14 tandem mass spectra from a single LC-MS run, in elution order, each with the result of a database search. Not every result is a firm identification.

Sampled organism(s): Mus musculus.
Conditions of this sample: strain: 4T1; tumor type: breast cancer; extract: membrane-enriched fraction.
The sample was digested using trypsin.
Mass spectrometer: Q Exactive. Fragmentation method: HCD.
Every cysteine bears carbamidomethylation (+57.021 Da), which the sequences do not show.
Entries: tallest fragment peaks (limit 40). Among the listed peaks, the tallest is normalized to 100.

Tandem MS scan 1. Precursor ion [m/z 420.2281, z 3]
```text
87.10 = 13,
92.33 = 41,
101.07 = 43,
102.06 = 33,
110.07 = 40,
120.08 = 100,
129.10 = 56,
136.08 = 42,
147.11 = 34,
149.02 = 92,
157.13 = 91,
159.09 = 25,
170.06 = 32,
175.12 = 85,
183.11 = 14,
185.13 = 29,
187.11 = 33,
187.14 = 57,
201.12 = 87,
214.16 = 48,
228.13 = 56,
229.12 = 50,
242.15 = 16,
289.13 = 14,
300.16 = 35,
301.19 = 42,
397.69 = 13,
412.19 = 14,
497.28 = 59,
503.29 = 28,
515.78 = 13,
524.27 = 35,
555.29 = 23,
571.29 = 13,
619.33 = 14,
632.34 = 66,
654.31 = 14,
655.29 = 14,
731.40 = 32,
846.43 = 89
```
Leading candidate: VEAIDVEEAKR (confidence 99%)
Intensity explained: 32%; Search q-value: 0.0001; Protein match: DNA replication licensing factor MCM4 (Mcm4, P49717); Organism: Mus musculus; Order taken from the database: V1-E2, E8-K10
Peaks accounted for: 102.06 is Imm-E, 175.12 is y1, 201.12 is a2, 229.12 is b2, 300.16 is b3, 503.29 is y4, 515.78 is y9++, 571.29 is y10-H2O++, 632.34 is y5, 731.40 is y6, 846.43 is y7

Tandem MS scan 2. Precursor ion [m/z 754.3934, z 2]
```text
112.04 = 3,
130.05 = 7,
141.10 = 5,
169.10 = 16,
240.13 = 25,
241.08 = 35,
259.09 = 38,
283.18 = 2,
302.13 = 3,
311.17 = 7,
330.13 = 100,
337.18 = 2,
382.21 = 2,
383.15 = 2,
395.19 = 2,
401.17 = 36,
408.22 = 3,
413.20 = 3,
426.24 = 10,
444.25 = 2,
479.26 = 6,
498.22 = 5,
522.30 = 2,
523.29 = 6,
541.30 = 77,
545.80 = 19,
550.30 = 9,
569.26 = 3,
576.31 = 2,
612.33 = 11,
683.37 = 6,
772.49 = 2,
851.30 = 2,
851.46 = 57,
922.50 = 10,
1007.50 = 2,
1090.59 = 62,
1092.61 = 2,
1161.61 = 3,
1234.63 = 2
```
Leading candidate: EEALNKVQTSNFK (confidence 85%)
Intensity explained: 31%; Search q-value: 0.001; Protein match: Utrophin (Utrn, E9Q6R7); Organism: Mus musculus; Order taken from the database: L4-S10, N11-K13
Peaks accounted for: 241.08 is b2-H2O, 259.09 is b2, 302.13 is a3, 330.13 is b3, 408.22 is y3, 1161.61 is y10-NH3

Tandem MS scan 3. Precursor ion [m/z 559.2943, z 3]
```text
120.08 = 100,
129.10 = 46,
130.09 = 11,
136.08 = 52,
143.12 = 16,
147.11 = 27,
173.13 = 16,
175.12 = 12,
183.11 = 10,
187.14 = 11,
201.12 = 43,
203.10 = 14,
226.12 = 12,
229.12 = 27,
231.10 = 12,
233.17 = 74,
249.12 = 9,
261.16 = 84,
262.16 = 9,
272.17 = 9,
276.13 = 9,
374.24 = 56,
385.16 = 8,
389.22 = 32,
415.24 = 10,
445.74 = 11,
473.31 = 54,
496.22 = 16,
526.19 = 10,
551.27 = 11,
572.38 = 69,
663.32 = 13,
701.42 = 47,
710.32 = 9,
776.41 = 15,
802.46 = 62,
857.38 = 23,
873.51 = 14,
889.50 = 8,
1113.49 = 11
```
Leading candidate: IFQANNDATEVVLNK (confidence 99%)
Intensity explained: 74%; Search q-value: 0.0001; Protein match: Neuropilin-2 (Nrp2, O35375); Organism: Mus musculus; Order taken from the database: I1-F2, A4-D7, L13-N14
Peaks accounted for: 120.08 is Imm-F, 129.10 is y1-H2O, 130.09 is y1-NH3, 147.11 is y1, 201.12 is internal-EV-CO, 203.10 is internal-TE-CO, 229.12 is internal-EV, 231.10 is internal-TE, 233.17 is a2, 261.16 is b2, 276.13 is internal-FQ, 374.24 is y3, 389.22 is b3, 473.31 is y4, 572.38 is y5, 701.42 is y6, 802.46 is y7, 857.38 is b8-NH3, 873.51 is y8

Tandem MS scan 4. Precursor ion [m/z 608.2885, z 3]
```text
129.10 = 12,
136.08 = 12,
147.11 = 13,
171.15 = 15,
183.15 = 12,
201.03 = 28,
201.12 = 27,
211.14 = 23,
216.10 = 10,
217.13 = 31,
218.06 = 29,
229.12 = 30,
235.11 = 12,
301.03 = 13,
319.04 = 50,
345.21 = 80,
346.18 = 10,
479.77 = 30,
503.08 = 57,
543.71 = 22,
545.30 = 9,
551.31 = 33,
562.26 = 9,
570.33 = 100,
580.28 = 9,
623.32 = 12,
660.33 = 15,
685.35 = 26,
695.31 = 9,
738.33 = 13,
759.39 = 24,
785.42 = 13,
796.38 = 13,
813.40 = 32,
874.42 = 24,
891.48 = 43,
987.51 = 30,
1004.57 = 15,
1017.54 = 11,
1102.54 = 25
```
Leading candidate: GCPFTSFNVQDPQPTK (confidence 90%)
Intensity explained: 32%; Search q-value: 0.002; Protein match: Prostaglandin G/H synthase 2 (Ptgs2, Q05769); Organism: Mus musculus; Order taken from the database: G1-C2, P3-V9, P12-Q13, P14-T15
Peaks accounted for: 129.10 is y1-H2O, 147.11 is y1, 218.06 is b2, 345.21 is y3, 346.18 is internal-PFT, 570.33 is y5, 685.35 is y6, 796.38 is y7-NH3, 813.40 is y7

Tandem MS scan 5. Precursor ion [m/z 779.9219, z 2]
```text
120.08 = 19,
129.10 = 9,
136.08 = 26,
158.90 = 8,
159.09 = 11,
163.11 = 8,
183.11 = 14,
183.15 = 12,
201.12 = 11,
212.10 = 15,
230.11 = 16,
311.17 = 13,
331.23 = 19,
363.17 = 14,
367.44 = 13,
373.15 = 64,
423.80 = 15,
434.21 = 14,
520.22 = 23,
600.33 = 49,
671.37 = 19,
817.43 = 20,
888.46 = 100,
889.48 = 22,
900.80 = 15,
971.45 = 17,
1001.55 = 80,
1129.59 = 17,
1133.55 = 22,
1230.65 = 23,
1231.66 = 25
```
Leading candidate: VTQTQLAEDIEALK (confidence 90%)
Intensity explained: 50%; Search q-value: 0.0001; Protein match: Transmembrane and coiled-coil domain protein 3 (Tmcc3, Q8R310); Organism: Mus musculus; Order taken from the database: V1-T2, T4-Q5, E8-E11, A12-K14
Peaks accounted for: 129.10 is y1-H2O, 183.11 is b2-H2O, 201.12 is b2, 212.10 is internal-TQ-H2O, 230.11 is internal-TQ, 311.17 is b3-H2O, 331.23 is y3, 671.37 is b6, 817.43 is y7, 888.46 is y8, 1001.55 is y9, 1230.65 is y11, 1231.66 is y11 isotope

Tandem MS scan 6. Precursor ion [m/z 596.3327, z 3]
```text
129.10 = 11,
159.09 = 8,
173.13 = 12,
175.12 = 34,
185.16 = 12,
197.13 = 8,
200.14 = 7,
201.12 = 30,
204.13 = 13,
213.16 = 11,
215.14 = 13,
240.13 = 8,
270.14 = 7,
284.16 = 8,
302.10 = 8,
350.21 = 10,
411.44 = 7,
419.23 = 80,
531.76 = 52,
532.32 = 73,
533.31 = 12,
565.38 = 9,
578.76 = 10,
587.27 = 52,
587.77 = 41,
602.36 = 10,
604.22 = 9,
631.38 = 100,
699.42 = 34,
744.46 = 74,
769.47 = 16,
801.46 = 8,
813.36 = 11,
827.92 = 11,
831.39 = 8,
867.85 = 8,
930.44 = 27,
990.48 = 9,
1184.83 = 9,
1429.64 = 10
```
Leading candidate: LSTVVDADEIIVLSQGK (confidence 90%)
Intensity explained: 41%; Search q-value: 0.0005; Protein match: Iron-sulfur clusters transporter ABCB7, mitochondrial (Abcb7, Q61102); Organism: Mus musculus; Order taken from the database: L1-S2, T3-E9, V12-L13, S14-Q15, G16-K17
Peaks accounted for: 129.10 is y1-H2O, 173.13 is a2, 201.12 is b2, 204.13 is y2, 284.16 is b3-H2O, 302.10 is internal-DAD, 419.23 is y4, 631.38 is y6, 744.46 is y7, 930.44 is b9

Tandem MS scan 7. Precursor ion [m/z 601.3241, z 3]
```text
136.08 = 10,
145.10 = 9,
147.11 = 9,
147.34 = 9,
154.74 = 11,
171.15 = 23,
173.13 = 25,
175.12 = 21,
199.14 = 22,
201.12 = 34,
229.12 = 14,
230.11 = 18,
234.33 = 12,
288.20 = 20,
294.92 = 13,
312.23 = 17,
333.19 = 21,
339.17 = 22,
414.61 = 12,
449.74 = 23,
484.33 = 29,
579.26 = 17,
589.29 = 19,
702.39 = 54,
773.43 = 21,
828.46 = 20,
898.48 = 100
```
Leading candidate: VVLLTQEMDAGIQAWK (confidence 90%)
Intensity explained: 28%; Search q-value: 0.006; Protein match: Large ribosomal subunit protein mL52 (Mrpl52, Q9D0Y8); Organism: Mus musculus; Order taken from the database: L4-D9, G11-A14
Peaks accounted for: 147.11 is y1, 171.15 is a2, 199.14 is b2, 312.23 is b3, 333.19 is y2, 702.39 is y6, 773.43 is y7

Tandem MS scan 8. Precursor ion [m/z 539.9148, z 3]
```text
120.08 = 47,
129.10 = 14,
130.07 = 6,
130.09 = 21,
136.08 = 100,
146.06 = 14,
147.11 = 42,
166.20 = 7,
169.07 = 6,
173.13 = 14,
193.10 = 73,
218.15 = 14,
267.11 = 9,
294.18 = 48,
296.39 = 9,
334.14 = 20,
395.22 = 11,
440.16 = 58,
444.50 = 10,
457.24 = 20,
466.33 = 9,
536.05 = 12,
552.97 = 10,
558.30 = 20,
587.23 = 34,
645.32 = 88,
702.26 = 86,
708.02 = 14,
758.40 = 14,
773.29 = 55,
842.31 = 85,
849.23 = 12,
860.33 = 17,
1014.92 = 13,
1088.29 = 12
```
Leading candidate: [Acetyl]-MEHFDASLSTYFK (confidence 99%)
Intensity explained: 77%; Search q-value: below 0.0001; Protein match: Very long chain fatty acid elongase 5 (Elovl5, Q8BHI7); Organism: Mus musculus; Order taken from the database: M1-H3
Peaks accounted for: 120.08 is Imm-F, 129.10 is y1-H2O, 130.09 is y1-NH3, 136.08 is Imm-Y, 146.06 is a1, 147.11 is y1, 267.11 is internal-EH, 294.18 is y2, 334.14 is internal-FDA, 440.16 is b3, 457.24 is y3, 558.30 is y4, 587.23 is b4, 645.32 is y5, 702.26 is b5, 758.40 is y6, 773.29 is b6, 842.31 is b7-H2O, 860.33 is b7

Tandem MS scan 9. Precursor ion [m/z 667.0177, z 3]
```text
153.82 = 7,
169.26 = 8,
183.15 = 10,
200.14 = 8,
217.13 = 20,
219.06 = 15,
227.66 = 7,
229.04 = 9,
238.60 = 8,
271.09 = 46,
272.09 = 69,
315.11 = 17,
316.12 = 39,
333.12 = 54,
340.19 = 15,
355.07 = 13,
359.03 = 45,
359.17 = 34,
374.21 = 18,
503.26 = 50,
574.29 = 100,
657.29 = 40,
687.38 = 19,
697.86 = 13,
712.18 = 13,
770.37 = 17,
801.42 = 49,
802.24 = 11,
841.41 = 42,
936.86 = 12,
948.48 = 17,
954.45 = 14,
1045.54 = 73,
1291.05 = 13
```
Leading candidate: IAPLEEGMLPFNLAEAQR (confidence 90%)
Intensity explained: 49%; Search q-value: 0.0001; Protein match: Electrogenic aspartate/glutamate antiporter SLC25A13, mitochondrial (Slc25a13, Q9QXX4); Organism: Mus musculus; Order taken from the database: I1-M8, A16-R18
Peaks accounted for: 340.19 is internal-PLE, 359.17 is internal-PFN, 374.21 is y3, 503.26 is y4, 574.29 is y5, 657.29 is internal-PLEEGM, 687.38 is y6, 801.42 is y7, 841.41 is b8, 948.48 is y8, 1045.54 is y9

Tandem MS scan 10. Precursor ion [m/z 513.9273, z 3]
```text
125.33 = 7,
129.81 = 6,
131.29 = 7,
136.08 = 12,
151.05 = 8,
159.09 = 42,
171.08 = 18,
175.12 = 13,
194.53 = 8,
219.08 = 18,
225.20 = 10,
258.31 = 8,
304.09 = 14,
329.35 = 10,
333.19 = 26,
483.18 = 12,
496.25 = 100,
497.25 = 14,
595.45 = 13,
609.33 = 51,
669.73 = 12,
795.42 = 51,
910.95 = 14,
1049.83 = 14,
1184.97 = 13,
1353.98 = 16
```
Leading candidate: DMGLSLQWLYSAR (confidence 99%)
Intensity explained: 63%; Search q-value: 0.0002; Protein match: Transferrin receptor protein 1 (Tfrc, Q62351); Organism: Mus musculus; Order taken from the database: D1-G3, L4-Q7, S11-A12
Peaks accounted for: 136.08 is Imm-Y, 159.09 is Imm-W, 175.12 is y1, 219.08 is a2, 304.09 is b3, 333.19 is y3, 496.25 is y4, 609.33 is y5, 795.42 is y6

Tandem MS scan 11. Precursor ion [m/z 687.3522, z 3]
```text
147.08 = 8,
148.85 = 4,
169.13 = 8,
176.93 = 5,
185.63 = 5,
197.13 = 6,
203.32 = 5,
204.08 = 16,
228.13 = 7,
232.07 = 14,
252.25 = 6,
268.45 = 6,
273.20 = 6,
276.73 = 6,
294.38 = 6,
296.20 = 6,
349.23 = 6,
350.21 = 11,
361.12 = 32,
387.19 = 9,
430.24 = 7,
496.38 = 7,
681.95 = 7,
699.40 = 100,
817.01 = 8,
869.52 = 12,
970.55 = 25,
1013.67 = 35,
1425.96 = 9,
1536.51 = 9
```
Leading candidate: MDSQWTDLLTGIPVVQEK (confidence 60%)
Peaks accounted for: 296.20 is internal-PVV, 350.21 is y6++, 387.19 is y3-NH3, 699.40 is y6, 869.52 is y8, 970.55 is y9

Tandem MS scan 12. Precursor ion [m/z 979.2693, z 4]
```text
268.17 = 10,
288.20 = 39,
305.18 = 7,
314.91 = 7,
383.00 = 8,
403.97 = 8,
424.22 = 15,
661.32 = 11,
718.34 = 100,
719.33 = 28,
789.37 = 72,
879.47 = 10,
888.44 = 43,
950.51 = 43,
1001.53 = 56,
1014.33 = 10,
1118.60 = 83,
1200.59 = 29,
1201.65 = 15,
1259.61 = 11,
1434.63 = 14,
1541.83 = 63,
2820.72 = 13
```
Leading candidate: RVEFVTFAPAPPTQPPEEPVGAPAVQSILVAGEEDIR (confidence 90%)
Intensity explained: 81%; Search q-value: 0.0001; Protein match: Transmembrane protein 132A (Tmem132a, Q922P8); Organism: Mus musculus; Order taken from the database: R1-F7, P9-A10, P11-Q14, P15-Q26, S27-I28, E33-D35, I36-R37
Peaks accounted for: 268.17 is internal-PAV, 288.20 is y2, 424.22 is internal-PPTQ, 661.32 is y5, 718.34 is y6, 789.37 is y7, 879.47 is b7, 888.44 is y8, 950.51 is b8, 1001.53 is y9, 1118.60 is b10, 1201.65 is y11, 1541.83 is b14

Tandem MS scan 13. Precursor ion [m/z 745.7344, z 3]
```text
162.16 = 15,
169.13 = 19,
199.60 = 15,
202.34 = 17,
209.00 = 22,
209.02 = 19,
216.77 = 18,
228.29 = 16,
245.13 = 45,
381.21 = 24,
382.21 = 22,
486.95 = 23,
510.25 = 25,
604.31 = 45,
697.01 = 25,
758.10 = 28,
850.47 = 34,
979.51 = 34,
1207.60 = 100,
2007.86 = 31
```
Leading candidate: LMISAGQLTLPMEAGLVEFSK (confidence 90%)
Intensity explained: 53%; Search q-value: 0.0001; Protein match: Lysophosphatidylcholine acyltransferase 2 (Lpcat2, Q8BYI6); Organism: Mus musculus; Order taken from the database: L1-M2, I3-L10, P11-M12, A14-V17, F19-K21
Peaks accounted for: 245.13 is b2, 381.21 is y3, 510.25 is y4, 604.31 is y11++, 850.47 is y8, 979.51 is y9, 1207.60 is y11

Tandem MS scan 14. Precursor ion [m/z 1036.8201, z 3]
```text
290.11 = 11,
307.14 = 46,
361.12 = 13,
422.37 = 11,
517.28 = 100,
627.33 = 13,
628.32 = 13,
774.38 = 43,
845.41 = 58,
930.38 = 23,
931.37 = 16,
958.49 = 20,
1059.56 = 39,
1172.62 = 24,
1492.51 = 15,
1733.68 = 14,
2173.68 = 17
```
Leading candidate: TQDQDENVALEACEFWLTLAEQPICK (confidence 90%)
Intensity explained: 85%; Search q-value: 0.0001; Protein match: Transportin-1 (Tnpo1, Q8BFY9); Organism: Mus musculus; Order taken from the database: T1-V8, A9-W16, E21-Q22, P23-I24, C25-K26
Peaks accounted for: 290.11 is y2-NH3, 307.14 is y2, 361.12 is internal-EAC, 517.28 is y4, 628.32 is y5-NH3, 774.38 is y6, 845.41 is y7, 930.38 is b8, 958.49 is y8, 1059.56 is y9, 1172.62 is y10, 1733.68 is b15-NH3